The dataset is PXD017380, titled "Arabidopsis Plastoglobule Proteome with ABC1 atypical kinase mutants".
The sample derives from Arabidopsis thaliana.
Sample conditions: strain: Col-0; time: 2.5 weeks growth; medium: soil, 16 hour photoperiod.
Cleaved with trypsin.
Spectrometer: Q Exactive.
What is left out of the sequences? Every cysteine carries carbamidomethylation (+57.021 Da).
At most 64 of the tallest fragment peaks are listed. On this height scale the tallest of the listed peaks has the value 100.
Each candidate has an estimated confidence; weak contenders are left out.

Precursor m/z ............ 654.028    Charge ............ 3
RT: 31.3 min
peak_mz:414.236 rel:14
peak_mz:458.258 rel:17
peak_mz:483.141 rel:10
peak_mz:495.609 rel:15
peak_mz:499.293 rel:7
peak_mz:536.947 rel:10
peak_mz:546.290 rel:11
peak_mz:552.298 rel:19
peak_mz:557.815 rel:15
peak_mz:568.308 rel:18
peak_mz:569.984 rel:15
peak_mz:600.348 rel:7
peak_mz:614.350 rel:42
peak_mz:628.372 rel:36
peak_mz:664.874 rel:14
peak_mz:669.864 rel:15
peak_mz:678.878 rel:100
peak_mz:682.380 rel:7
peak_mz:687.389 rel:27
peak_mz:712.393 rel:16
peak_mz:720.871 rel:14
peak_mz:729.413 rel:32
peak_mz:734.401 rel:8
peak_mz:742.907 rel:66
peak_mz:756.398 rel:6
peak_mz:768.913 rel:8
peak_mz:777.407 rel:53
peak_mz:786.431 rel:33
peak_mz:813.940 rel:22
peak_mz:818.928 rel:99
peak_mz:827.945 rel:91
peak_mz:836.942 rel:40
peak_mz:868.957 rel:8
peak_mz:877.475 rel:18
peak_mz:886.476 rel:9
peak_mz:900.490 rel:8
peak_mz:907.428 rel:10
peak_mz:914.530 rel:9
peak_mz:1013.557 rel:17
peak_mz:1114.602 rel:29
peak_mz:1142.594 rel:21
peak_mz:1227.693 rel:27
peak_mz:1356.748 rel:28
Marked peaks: 678.878 b13++; 827.945 b16-H2O++; 742.907 b14++; 777.407 b15-H2O++; 614.350 b12++; 836.942 b16++; 628.372 b6; 786.431 b8; 729.413 b7; 1114.602 b11; 1356.748 b13; 1227.693 b12; 877.475 b17-H2O++; 458.258 b4; 712.393 b7-NH3; 557.815 b11++; 669.864 b13-H2O++; 414.236 LKDG internal; 886.476 b17++; 914.530 b9; 734.401 b14-NH3++
Likeliest peptide: TLKDGITGKEALEQSTVAV (confidence 0.99)
PTMs: none | Explained intensity: 65% | Cleavages seen: 11 of 18 | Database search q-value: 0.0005